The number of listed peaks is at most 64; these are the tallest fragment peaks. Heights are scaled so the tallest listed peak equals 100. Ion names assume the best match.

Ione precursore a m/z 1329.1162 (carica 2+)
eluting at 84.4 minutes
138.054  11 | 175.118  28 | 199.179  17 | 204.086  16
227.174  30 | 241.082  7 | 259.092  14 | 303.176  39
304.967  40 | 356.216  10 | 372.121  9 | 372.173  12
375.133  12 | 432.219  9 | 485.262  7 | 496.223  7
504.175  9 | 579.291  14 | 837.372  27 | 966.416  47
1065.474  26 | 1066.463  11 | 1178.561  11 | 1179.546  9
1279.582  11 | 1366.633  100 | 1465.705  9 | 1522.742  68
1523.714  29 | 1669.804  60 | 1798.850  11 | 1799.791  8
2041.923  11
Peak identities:
175.118,y1 +R
303.176,y2 +Q
432.219,y3 +E
579.291,y4 +F
837.372,y6 +EE
966.416,y7 +E
1065.474,y8 +V
1178.561,y9 +L
1366.633,y11 +ST
1465.705,y12 +V
1522.742,y13 +G
1669.804,y14 +F
1798.850,y15 +E
2041.923,y17 +DQ
227.174,b2 +LL
356.216,b3 +E
485.262,b4 +E
199.179,a2
241.082,int EE-H2O
259.092,int EE
372.173,int LEE
375.133,int MDQ
504.175,int EMDQ
Likeliest peptide: LLEEMDQEFGVSTLVEEEFEQR (0.99)
Mods: none
Chemical formula: C115H177N27O43S
Monoisotopic mass: 2656.2214 Da
Precursor mass error: -1.3 ppm
Bond coverage: 17 of 21
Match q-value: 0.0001
Protein: U4/U6.U5 tri-snRNP-associated protein 1 (Sart1, Q9Z315)
Location: 223-244
Observed mass: 2656.218 Da

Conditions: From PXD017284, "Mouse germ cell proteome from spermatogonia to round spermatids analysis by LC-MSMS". Origin (species): Mus musculus. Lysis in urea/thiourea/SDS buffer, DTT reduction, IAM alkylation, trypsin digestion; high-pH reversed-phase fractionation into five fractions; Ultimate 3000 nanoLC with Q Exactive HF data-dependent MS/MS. Conditions of this sample: material: male germ cells; fraction: fraction 2. Peptides were produced with trypsin as the protease. How were the spectra acquired? On Q Exactive HF, using HCD.